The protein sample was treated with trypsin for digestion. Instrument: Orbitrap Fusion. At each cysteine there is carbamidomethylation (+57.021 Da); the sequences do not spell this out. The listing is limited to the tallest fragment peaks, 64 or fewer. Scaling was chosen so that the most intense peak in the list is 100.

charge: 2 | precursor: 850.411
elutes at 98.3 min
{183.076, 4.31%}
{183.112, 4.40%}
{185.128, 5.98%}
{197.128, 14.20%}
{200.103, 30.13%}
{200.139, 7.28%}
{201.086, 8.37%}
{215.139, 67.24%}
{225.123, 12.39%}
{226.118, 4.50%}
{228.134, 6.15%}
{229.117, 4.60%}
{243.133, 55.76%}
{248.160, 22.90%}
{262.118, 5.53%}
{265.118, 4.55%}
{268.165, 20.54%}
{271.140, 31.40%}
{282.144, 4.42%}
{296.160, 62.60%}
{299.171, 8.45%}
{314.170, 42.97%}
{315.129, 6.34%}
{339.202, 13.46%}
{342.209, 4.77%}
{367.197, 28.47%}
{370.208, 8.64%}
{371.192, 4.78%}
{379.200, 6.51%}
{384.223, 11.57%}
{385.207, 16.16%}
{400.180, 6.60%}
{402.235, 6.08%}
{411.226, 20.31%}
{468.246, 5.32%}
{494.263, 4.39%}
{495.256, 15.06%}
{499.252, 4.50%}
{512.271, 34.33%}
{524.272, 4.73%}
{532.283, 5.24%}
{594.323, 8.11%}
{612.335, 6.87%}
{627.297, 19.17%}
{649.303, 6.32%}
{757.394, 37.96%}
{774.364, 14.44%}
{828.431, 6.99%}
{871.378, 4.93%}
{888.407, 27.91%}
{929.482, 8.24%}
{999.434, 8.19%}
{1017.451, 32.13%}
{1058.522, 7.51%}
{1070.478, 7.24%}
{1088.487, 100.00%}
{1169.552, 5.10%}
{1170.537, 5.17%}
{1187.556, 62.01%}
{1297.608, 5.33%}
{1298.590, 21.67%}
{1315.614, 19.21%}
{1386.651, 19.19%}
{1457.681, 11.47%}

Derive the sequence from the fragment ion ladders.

A precursor at m/z 850.411 with charge 2+ means a neutral mass of 1698.807 Da.

Stepping through the y ions from the C-terminus, beginning from water plus a proton (19.018):
y2 248.160: +229.142 = possibly K + T
y3 411.226: +163.066 = Y
y4 512.271: +101.045 = T
y5 627.297: +115.026 = D
y6 774.364: +147.067 = F
y7 888.407: +114.043 = N
y8 1017.451: +129.044 = E
y9 1088.487: +71.036 = A
y10 1187.556: +99.069 = V
y11 1315.614: +128.058 = Q
y12 1386.651: +71.037 = A
y13 1457.681: +71.030 = A
Remainder from the last y ion to MH+: 242.13 = possibly E + L/I, or K + N

b ladder (N-terminus first), start = proton (1.007):
b2 243.133: +242.126 = possibly E + L/I, or K + N
b3 314.170: +71.037 = A
b4 385.207: +71.037 = A
b6 612.335: +227.128 = possibly A + R, or L/I + N, or Q + V

These singly charged ions give only part of the sequence: [gap 242.126]AAQVAENFDTY[gap 229.142].

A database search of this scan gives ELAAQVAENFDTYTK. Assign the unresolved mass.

EL accounts for the 242.126 gap (calc. 242.127).
TK accounts for the 229.142 gap (calc. 229.143).
Total: 1698.810 Da calculated, 1698.807 Da from the precursor.

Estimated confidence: 99%
Fragment ions: 248.16 -> y2+, 411.23 -> y3+, 512.27 -> y4+, 627.30 -> y5+, 774.36 -> y6+, 888.41 -> y7+, 1017.45 -> y8+, 1088.49 -> y9+, 1187.56 -> y10+, 1315.61 -> y11+, 1386.65 -> y12+, 1457.68 -> y13+, 243.13 -> b2+, 314.17 -> b3+, 385.21 -> b4+, 612.34 -> b6+, 494.26 -> y4-H2O+, 871.38 -> y7-NH3+, 999.43 -> y8-H2O+, 1070.48 -> y9-H2O+, 1169.55 -> y10-H2O+, 1297.61 -> y11-H2O+, 1298.59 -> y11-NH3+, 649.30 -> y11-H2O++, 225.12 -> b2-H2O+, 296.16 -> b3-H2O+, 367.20 -> b4-H2O+, 495.26 -> b5-H2O+, 594.32 -> b6-H2O+, 1170.54 -> b11-H2O+, 215.14 -> a2+, 183.08 -> internal AE-H2O, 185.13 -> internal LA, 200.10 -> internal AQ, 200.14 -> internal QV-CO, 201.09 -> internal AE, 228.13 -> internal QV, 262.12 -> internal NF, 265.12 -> internal TY, 271.14 -> internal AAQ, 299.17 -> internal AQV, 315.13 -> internal AEN, 370.21 -> internal AAQV, 384.22 -> internal LAAQ